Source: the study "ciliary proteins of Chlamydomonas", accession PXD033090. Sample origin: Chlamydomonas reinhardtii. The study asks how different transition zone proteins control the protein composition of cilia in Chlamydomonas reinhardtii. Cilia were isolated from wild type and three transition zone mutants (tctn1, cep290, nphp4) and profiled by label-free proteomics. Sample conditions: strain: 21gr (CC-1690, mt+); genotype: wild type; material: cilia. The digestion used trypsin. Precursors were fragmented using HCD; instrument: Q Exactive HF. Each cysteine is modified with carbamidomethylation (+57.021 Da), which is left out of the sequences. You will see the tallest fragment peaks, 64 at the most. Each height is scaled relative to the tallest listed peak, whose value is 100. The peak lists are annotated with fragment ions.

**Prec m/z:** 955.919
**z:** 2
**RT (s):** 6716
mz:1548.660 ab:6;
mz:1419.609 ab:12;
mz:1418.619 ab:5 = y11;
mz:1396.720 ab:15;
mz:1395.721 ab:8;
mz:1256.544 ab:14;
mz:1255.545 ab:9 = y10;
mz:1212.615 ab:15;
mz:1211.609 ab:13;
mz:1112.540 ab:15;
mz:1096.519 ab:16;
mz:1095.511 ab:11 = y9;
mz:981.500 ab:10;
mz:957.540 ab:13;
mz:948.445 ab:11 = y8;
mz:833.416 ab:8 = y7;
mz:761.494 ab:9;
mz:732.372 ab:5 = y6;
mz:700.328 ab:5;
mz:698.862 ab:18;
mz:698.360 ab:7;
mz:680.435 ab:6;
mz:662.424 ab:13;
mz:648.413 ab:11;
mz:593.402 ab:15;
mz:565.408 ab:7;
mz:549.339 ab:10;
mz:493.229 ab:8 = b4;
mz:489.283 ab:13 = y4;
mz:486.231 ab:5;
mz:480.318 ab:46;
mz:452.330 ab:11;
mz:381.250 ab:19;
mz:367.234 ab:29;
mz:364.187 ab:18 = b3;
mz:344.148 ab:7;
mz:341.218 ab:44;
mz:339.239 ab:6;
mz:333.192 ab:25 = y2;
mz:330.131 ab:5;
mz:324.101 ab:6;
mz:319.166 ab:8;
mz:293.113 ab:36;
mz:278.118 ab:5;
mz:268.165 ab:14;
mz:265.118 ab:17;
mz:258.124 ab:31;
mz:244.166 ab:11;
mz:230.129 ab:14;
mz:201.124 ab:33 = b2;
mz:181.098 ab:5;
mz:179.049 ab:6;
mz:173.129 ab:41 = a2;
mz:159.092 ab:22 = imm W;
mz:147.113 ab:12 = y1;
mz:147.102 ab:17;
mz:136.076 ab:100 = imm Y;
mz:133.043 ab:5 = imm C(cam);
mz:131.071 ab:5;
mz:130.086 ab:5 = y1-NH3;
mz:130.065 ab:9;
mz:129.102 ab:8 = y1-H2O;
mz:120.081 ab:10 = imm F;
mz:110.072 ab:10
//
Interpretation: SLYEYCFDTNEGVWK
Match probability: 99%
Also possible: none
Calculated mass: 1909.8193 Da
Explained intensity: 37%
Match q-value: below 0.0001
Stretches of unproven order: S1-L2, N10-E11, G12-V13
Looks chimeric with: WALDDVVMSSEVTHPPK (2+, m/z 955.97): y2 = 244.17; b2 = 258.12; y3 = 341.22; b4 = 486.23; b6 = 700.33; y9 = 981.50; y10 = 1112.54; y11 = 1211.61